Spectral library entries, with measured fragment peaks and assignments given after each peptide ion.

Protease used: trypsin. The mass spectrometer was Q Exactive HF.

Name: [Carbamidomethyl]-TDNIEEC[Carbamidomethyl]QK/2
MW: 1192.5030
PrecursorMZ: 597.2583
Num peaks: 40
110.072 245
129.102 769 y1-18
130.086 220 y1-17
131.081 990 a1
143.118 284
147.113 299 y1
158.092 226
167.093 576
175.119 552
178.052 213
186.087 451
201.087 231
256.093 276 b2-18
258.145 636 y2-17
273.118 275
274.103 514 b2
329.181 312
342.176 241
359.203 471
388.145 395 b3
396.709 336
405.715 425
435.202 456 y3
462.256 294
492.246 388
515.294 544
519.279 245
525.269 236
562.793 325
564.243 348 y4
580.288 338
589.310 585
616.340 999
675.274 226 y5-18
693.286 731 y5
806.372 309 y6
810.421 876
837.424 302
920.411 455 y7
1035.438 311 y8
Chance of being right: 85%